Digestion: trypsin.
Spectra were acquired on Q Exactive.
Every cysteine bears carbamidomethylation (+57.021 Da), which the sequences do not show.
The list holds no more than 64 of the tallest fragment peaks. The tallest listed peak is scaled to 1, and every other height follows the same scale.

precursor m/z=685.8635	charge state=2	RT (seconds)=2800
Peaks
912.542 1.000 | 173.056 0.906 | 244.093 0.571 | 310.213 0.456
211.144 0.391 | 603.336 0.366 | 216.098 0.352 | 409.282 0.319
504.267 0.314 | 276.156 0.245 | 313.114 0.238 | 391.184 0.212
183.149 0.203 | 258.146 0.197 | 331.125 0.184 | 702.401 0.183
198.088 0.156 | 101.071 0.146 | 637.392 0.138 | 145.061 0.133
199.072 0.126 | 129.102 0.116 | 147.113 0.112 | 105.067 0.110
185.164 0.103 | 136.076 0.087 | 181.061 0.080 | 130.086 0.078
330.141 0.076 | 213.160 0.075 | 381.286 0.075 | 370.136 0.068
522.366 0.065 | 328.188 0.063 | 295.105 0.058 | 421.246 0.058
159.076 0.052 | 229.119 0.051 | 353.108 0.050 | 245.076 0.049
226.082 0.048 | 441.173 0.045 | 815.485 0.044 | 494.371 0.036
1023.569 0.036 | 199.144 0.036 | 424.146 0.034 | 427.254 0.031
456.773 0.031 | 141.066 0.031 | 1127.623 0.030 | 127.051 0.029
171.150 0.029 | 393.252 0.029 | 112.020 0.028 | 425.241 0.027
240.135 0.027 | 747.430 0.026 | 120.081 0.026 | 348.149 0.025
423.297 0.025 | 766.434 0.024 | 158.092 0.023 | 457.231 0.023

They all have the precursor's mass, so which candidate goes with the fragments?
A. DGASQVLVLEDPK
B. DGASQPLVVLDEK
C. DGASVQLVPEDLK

DGASQPLVVLDEK (B).

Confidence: very strong
Fragment matches:
m/z 147.113: y1
m/z 276.156: y2
m/z 391.184: y3
m/z 504.267: y4
m/z 603.336: y5
m/z 702.401: y6
m/z 815.485: y7
m/z 912.542: y8
m/z 456.773: y8 2+
m/z 1127.623: y10
m/z 173.056: b2
m/z 244.093: b3
m/z 331.125: b4
m/z 129.102: y1-H2O
m/z 130.086: y1-NH3
m/z 258.146: y2-H2O
m/z 1023.569: y9-NH3
m/z 226.082: b3-H2O
m/z 313.114: b4-H2O
m/z 441.173: b5-H2O
m/z 145.061: a2
m/z 216.098: a3
m/z 141.066: int. AS-H2O
m/z 159.076: int. AS
m/z 171.150: int. VV-CO
m/z 183.149: int. PL-CO
m/z 185.164: int. LV-CO
m/z 199.144: int. VV
m/z 211.144: int. PL
m/z 213.160: int. LV
m/z 229.119: int. LD
m/z 245.076: int. DE
m/z 310.213: int. PLV
m/z 328.188: int. VLD
m/z 409.282: int. PLVV
m/z 427.254: int. VVLD
m/z 457.231: int. VLDE
m/z 522.366: int. PLVVL
m/z 637.392: int. PLVVLD
m/z 101.071: imm(Q)